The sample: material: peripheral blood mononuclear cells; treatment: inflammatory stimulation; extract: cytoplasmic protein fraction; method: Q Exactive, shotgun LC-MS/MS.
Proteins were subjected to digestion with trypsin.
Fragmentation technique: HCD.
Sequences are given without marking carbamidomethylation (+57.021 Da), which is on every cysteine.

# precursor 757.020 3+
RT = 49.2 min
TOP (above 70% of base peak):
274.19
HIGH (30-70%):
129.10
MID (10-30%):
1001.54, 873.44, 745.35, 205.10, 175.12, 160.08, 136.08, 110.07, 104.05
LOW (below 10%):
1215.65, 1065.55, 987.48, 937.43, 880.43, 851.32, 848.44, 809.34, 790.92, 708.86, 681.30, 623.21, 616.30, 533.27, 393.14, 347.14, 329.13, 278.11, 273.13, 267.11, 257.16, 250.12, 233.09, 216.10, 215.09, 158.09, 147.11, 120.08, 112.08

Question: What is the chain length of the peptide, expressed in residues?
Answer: 19 amino acid residues.

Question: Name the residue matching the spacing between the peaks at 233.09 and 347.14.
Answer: Subtraction gives 114.05, which matches the residue mass of asparagine (N) (114.04).

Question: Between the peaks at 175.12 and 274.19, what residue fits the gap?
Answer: It works out to 99.07, which fits valine (V) (residue mass 99.07).

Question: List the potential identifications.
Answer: MTNYDVEHTIKKEM(+15.99)SGDVR
Estimated confidence: very likely, 90%

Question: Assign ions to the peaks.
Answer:
ion	m/z
y_1	175.12
y_2	274.19
y_5	533.27
y_7	809.34
y_8	937.43
y_9	1065.55
y_12^2	708.86
y_15^2	880.43
b_2	233.09
b_3	347.14
y_1-NH3	158.09
y_2-NH3	257.16
y_6-CH4SO	616.30
y_7-CH4SO	745.35
y_8-CH4SO	873.44
y_9-CH4SO	1001.54
y_15-CH4SO^2	848.44
b_2-H2O	215.09
b_3-H2O	329.13
a_2	205.10
internal TN	216.10
internal NY-CO	250.12
internal EH	267.11
internal NY	278.11
internal NYD	393.14
M immonium	104.05
H immonium	110.07
Y immonium	136.08

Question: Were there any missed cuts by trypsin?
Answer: The chain stayed uncut after K11 and K12, which makes 2.

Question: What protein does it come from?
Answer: Annexin A6 (ANXA6, P08133), residues 569 to 587.

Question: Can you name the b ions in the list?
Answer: b2 and b3.

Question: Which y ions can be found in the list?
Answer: y1, y2, y5, y7, y8, y9, y12 and y15.